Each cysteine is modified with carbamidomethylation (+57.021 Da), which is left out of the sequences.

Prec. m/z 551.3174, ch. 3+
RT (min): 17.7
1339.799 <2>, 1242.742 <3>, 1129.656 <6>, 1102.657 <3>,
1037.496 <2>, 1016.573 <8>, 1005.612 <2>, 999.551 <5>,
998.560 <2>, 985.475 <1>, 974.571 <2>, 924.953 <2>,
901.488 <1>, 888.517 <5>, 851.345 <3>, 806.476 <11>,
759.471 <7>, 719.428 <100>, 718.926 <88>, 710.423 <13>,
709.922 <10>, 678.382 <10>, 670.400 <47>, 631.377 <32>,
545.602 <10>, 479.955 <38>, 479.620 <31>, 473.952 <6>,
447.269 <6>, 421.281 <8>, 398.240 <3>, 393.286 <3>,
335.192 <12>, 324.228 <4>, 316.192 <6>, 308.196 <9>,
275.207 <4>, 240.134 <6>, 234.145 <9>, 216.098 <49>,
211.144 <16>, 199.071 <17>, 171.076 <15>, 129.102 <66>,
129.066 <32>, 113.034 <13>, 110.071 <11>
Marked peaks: y1-H2O 129.102, b2-NH3 199.071, int PL 211.144, b2 216.098, y2 234.145, int PPL 308.196, y6++ 316.192, int PLI 324.228, y3 335.192, int PAKT 398.240, int PPLI 421.281, y12+++ 447.269, y13+++ 479.620, y13+++ isotope 479.955, y6 631.377, y12++ 670.400, int PPLIQE 678.382, y13-H2O++ 709.922, y13-H2O++ isotope 710.423, y13++ 718.926, y13++ isotope 719.428, y7 759.471, y8 888.517, y9-H2O 998.560, y9-NH3 999.551, y9 1016.573, y10 1129.656, y11 1242.742, y12 1339.799
First choice: TNPPLIQEKPAKTSK
How sure: very strong
PTMs: none
Formula: C73H126N20O23
Error: -0.1 ppm
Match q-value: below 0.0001
Protein's organism: Homo sapiens
Observed mass: 1650.930 Da

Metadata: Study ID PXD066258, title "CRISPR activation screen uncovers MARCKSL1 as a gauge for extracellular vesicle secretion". This one is from Homo sapiens. The study asks how cells balance plasma membrane budding and late endosome fusion in extracellular vesicle release, following up a CRISPRa screen that identified MARCKSL1 as a regulator of CD63 surface display. These runs are gel bands from TurboID proximity biotinylation pull-downs used to find MARCKSL1 interaction partners in human cells. Digestion protease: trypsin. Fragmentation type: HCD.